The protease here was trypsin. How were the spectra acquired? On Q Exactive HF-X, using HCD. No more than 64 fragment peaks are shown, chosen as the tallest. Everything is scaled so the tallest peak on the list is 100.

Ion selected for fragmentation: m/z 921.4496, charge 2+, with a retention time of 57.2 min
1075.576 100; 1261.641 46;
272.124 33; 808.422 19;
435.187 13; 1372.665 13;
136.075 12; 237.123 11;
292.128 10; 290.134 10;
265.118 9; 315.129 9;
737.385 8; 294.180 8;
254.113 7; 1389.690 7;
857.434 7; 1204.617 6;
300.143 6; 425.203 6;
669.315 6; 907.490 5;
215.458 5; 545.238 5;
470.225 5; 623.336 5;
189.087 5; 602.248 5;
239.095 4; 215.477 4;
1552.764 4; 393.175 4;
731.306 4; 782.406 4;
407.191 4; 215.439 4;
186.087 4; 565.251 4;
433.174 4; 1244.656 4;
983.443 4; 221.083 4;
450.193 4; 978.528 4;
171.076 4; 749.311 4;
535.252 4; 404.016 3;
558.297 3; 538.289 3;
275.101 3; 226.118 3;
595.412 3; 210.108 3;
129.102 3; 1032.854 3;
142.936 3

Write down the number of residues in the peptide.
17 amino acid residues.

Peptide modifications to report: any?
No, none to report.

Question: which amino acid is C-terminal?
Lysine, i.e. K.

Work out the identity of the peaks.
y1-H2O: 129.102
Imm-Y: 136.075
b2-H2O: 171.076
internal QG: 186.087
b2: 189.087
internal TY-CO: 237.123
internal TY: 265.118
b3-H2O: 272.124
b3: 290.134
internal YQ: 292.128
y2: 294.180
internal QGE: 315.129
internal TYQ: 393.175
b4-H2O: 435.187
y10 2+: 538.289
y5: 623.336
y6: 737.385
b7-H2O: 749.311
y7: 808.422
y8: 907.490
y9: 978.528
y10: 1075.576
y11: 1204.617
y12: 1261.641
y13-NH3: 1372.665
y13: 1389.690
y14: 1552.764

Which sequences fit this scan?
STTYQGEPAVANSELFK
Chance of being right: 0.99

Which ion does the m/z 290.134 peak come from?
That's b3 at m/z 290.134, in other words the first 3 residues (STT), charge 1+.

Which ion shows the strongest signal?
m/z 1075.576 represents y10, namely the last 10 residues (PAVANSELFK), charge 1+.

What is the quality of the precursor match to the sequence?
theoretical_mz=921.4494; error=+0.2 ppm.